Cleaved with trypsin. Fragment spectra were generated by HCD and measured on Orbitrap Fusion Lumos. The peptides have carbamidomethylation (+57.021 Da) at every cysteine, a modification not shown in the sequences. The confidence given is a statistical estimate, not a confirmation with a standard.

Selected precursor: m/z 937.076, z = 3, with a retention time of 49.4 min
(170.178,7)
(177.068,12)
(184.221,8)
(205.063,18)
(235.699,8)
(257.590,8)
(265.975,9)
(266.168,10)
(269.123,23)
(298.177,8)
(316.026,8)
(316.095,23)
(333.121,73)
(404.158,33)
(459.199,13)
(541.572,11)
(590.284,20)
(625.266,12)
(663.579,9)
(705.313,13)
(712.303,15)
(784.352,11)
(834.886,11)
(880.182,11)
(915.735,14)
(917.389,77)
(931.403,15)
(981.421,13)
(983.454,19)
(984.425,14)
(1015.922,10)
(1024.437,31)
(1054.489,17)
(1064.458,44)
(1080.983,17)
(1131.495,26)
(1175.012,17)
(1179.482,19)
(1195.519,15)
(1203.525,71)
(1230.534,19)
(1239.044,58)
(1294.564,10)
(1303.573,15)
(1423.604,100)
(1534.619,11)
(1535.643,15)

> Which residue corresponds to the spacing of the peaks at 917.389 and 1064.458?
Between the peaks lies a gap of 147.069, matching phenylalanine (F), for which the residue mass is 147.068.

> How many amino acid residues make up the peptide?
The peptide has 26 residues.

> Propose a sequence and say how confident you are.
M(+15.99)GQAGSTISNSHAQPFDFPDDNQNSK [secure, 99%]

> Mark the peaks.
1423.604 y12, 917.389 y8, 333.121 b3, 1203.525 y22++, 1239.044 y23++, 1064.458 y9, 404.158 b4, 1024.437 y18++, 1131.495 y20++, 269.123 b3-CH4SO, 316.095 b3-NH3, 590.284 y5, 1230.534 y23-NH3++, 1179.482 y10, 205.063 b2, 1080.983 y19++, 1175.012 y21++, 712.303 y12++, 931.403 prec-NH3+++, 915.735 prec-CH4SO+++, 459.199 y8++, 705.313 y6, 177.068 a2, 1534.619 y13-NH3, 1294.564 y24-NH3++, 1015.922 y18-NH3++

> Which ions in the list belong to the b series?
b2, b3 and b4.

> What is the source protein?
Gap junction alpha-1 protein (GJA1, P17302), residues 320 to 345.

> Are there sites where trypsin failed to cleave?
Zero missed sites.

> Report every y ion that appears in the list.
y5, y6, y8, y9, y10, y12, y18, y19, y20, y21, y22 and y23.